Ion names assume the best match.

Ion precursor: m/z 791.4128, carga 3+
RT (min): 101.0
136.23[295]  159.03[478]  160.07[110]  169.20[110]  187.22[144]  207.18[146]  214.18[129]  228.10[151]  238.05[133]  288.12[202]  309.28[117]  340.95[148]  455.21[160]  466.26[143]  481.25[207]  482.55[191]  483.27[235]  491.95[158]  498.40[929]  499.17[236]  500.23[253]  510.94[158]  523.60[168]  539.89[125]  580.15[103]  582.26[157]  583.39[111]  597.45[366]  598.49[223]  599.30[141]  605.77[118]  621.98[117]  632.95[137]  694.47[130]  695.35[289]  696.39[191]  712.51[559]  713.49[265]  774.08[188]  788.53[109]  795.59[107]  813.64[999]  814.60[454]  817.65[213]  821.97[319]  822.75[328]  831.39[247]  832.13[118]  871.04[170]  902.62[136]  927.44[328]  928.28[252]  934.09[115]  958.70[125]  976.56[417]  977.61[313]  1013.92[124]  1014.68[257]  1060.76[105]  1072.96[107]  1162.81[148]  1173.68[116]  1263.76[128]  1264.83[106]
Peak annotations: 288.12 is y2, 498.40 is y4, 597.45 is y5, 712.51 is y6, 813.64 is y7, 976.56 is y8, 1162.81 is y9, 1263.76 is y10, 500.23 is b5, 605.77 is b13++, 483.27 is b5-NH3, 582.26 is b6-NH3, 695.35 is b7-NH3, 510.94 is b11-H2O++, 821.97 is b16-H2O++ or y15-H2O++, 831.39 is y15++ or b16++, 136.23 is Imm-Y, 159.03 is Imm-W, 713.49 is y6 isotope, 814.60 is y7 isotope, 977.61 is y8 isotope, 1264.83 is y10 isotope
Ranked matches:
  NGDNVVLPGTAATWYTDVPLLR: highly likely, 90%
PTMs: none
Elemental formula: C107H166N28O33
Calculated monoisotopic mass: 2371.2172 Da
Share of listed intensity explained: 53%
Backbone bonds with an ion: 9 of 21
Protein: Sulfate adenylyltransferase subunit 1 (cysN, A9W4X1)
Taxon: Methylorubrum extorquens
Measured neutral mass: 2371.217 Da
Stretches of unproven order: N1-V5, V6-A12, P19-L20, L21-R22

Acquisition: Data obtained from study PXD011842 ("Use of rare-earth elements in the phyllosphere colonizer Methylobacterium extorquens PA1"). Sample origin: Methylorubrum extorquens PA1. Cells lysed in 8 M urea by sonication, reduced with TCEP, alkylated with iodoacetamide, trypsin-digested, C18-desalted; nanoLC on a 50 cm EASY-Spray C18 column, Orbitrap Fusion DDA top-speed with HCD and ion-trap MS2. Experimental condition: strain: PA1; material: bacterial cells. Protease: trypsin. These are HCD spectra acquired on Orbitrap Fusion. The fragment scans are low resolution (about ±0.5 m/z).